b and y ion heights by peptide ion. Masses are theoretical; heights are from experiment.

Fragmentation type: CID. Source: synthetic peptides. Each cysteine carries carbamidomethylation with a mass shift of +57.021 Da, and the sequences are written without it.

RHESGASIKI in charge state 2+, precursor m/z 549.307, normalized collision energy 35
260.197;15 "y2"
294.167;3 "b2"
363.170;5 "b7(2+)"
373.281;3 "y3"
419.712;3 "b8(2+)"
423.210;5 "b3"
460.313;3 "y4"
471.256;1 "y9(2+)"
483.759;14 "b9(2+)"
510.242;2 "b4"
531.350;20 "y5"
567.263;2 "b5"
638.300;7 "b6"
675.404;4 "y7"
725.333;13 "b7"
804.446;1 "y8"
838.417;100 "b8"
941.505;3 "y9"
966.512;2 "b9"

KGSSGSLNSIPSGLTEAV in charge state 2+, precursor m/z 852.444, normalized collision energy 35
419.214;1 "y4"
617.325;2 "b7"
693.865;2 "b15(2+)"
731.368;4 "b8"
758.386;8 "b16(2+)"
773.404;86 "y8"
793.905;20 "b17(2+)"
818.400;4 "b9"
886.488;3 "y9"
931.484;100 "b10"
973.520;2 "y10"
1087.563;1 "y11"
1115.569;2 "b12"
1285.675;7 "b14"
1386.722;2 "b15"

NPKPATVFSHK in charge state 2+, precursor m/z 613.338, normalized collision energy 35
212.103;3 "b2"
284.172;1 "y2"
305.171;4 "b6(2+)"
340.198;7 "b3"
371.204;4 "y3"
443.743;6 "y8(2+)"
471.756;3 "b9(2+)"
508.288;100 "b5"
518.272;7 "y4"
540.285;11 "b10(2+)"
556.317;19 "y10(2+)"
708.404;1 "b7"
718.388;3 "y6"
789.425;4 "y7"
855.472;4 "b8"
886.478;100 "y8"
942.504;4 "b9"
1014.573;6 "y9"
1079.563;4 "b10"

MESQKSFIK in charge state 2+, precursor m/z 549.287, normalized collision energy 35
260.197;8 "y2"
261.090;28 "b2"
348.122;6 "b3"
407.265;7 "y3"
419.245;84 "y7(2+)"
476.181;12 "b4"
483.766;23 "y8(2+)"
494.297;34 "y4"
604.276;8 "b5"
622.392;24 "y5"
691.308;14 "b6"
750.451;13 "y6"
837.483;100 "y7"
838.376;50 "b7"
951.460;37 "b8"
966.525;19 "y8"

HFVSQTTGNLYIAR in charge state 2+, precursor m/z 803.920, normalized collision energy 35
246.156;3 "y2"
285.135;37 "b2"
359.240;5 "y3"
384.203;11 "b3"
471.235;4 "b4"
522.303;14 "y4"
599.294;12 "b5"
612.323;2 "y11(2+)"
635.388;5 "y5"
700.341;9 "b6"
716.865;1 "b13(2+)"
735.391;7 "y13(2+)"
749.430;7 "y6"
806.452;2 "y7"
858.410;3 "b8"
907.500;31 "y8"
972.453;4 "b9"
1008.547;43 "y9"
1085.537;11 "b10"
1136.606;19 "y10"
1223.638;83 "y11"
1248.601;8 "b11"
1322.706;100 "y12"
1361.685;9 "b12"
1432.722;7 "b13"
1469.775;14 "y13"

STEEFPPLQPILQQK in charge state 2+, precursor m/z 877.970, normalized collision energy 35
403.230;7 "y3"
447.172;5 "b4"
516.314;5 "y4"
581.353;66 "y10(2+)"
594.241;18 "b5"
654.887;11 "y11(2+)"
691.293;5 "b6"
719.409;20 "y12(2+)"
726.451;36 "y6"
854.509;9 "y7"
901.430;7 "b8"
1029.489;25 "b9"
1064.646;9 "y9"
1161.699;100 "y10"
1239.626;5 "b11"
1308.767;5 "y11"
1352.710;5 "b12"
1480.768;2 "b13"

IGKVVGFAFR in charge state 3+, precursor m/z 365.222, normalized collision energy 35
197.116;3 "y3(2+)"
249.176;2 "b5(2+)"
270.650;6 "y4(2+)"
299.208;2 "b3"
322.187;10 "y2"
351.221;2 "b7(2+)"
386.739;2 "b8(2+)"
393.224;18 "y3"
462.277;4 "y8(2+)"
490.787;100 "y9(2+)"
497.345;3 "b5"
540.293;3 "y4"
554.366;3 "b6"
597.314;5 "y5"
696.383;1 "y6"
701.434;2 "b7"
795.451;2 "y7"

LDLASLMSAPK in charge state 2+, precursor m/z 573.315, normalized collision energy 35
229.118;23 "b2"
244.166;18 "y2"
315.203;21 "y3"
342.202;24 "b3"
367.199;11 "y7(2+)"
402.235;28 "y4"
413.239;22 "b4"
459.260;24 "y9(2+)"
500.271;9 "b5"
516.773;3 "y10(2+)"
533.275;33 "y5"
613.356;14 "b6"
646.359;26 "y6"
733.391;100 "y7"
744.396;12 "b7"
804.428;68 "y8"
831.428;14 "b8"
902.465;15 "b9"
917.512;58 "y9"
999.518;2 "b10"
1032.539;7 "y10"

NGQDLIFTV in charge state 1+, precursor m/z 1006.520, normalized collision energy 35
300.130;2 "b3"
415.157;6 "b4"
528.241;23 "b5"
592.370;5 "y5"
641.325;95 "b6"
707.397;8 "y6"
788.394;75 "b7"
835.456;3 "y7"
889.441;100 "b8"
892.477;2 "y8"

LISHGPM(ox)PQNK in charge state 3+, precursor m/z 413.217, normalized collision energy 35
227.175;7 "b2"
261.156;2 "y2"
376.692;3 "b7(2+)"
394.192;2 "y7(2+)"
486.267;6 "y4"
489.247;4 "b9(2+)"
506.237;100 "y9(2+)"
562.779;24 "y10(2+)"
752.376;1 "b7"
787.377;2 "y7"

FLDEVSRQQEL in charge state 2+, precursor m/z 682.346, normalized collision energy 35
261.160;9 "b2"
376.187;10 "b3"
389.203;4 "y3"
488.248;2 "b8(2+)"
494.757;1 "y8(2+)"
505.229;9 "b4"
517.262;6 "y4"
552.278;20 "b9(2+)"
604.298;20 "b5"
608.812;31 "y10(2+)"
616.799;100 "b10(2+)"
673.363;61 "y5"
691.330;2 "b6"
760.395;39 "y6"
847.431;23 "b7"
859.463;10 "y7"
975.489;19 "b8"
988.506;5 "y8"
1103.548;42 "b9"
1216.617;1 "y10"
1232.591;3 "b10"

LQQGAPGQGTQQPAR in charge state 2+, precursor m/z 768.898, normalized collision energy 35
242.150;2 "b2"
343.209;9 "y3"
370.208;5 "b3"
471.267;4 "y4"
498.267;18 "b5"
520.268;5 "y10(2+)"
599.326;2 "y5"
648.326;20 "y13(2+)"
700.374;1 "y6"
712.355;1 "y14(2+)"
757.395;8 "y7"
780.400;2 "b8"
885.454;2 "y8"
938.469;1 "b10"
942.475;2 "y9"
1039.528;100 "y10"
1066.528;3 "b11"
1110.565;4 "y11"
1167.587;11 "y12"
1194.586;9 "b12"
1295.645;5 "y13"
1362.676;2 "b14"

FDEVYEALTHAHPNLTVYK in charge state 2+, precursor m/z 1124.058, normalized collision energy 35
392.145;2 "b3"
409.245;3 "y3"
491.214;3 "b4"
510.292;7 "y4"
623.376;3 "y5"
640.841;2 "y11(2+)"
654.277;2 "b5"
707.325;3 "b12(2+)"
732.902;5 "y13(2+)"
737.419;4 "y6"
755.852;2 "b13(2+)"
783.320;3 "b6"
797.423;4 "y14(2+)"
812.873;3 "b14(2+)"
834.472;85 "y7"
854.357;6 "b7"
869.415;9 "b15(2+)"
878.954;8 "y15(2+)"
919.939;9 "b16(2+)"
928.489;10 "y16(2+)"
967.441;7 "b8"
969.473;30 "b17(2+)"
971.531;32 "y8"
993.010;41 "y17(2+)"
1042.568;38 "y9"
1050.523;7 "y18(2+)"
1051.005;44 "b18(2+)"
1068.488;9 "b9"
1179.627;30 "y10"
1205.547;13 "b10"
1276.584;30 "b11"
1280.675;32 "y11"
1393.759;18 "y12"
1413.643;100 "b12"
1464.796;18 "y13"
1510.696;2 "b13"
1593.838;6 "y14"
1624.739;4 "b14"
1737.823;10 "b15"
1756.902;5 "y15"
1838.871;3 "b16"
1937.939;6 "b17"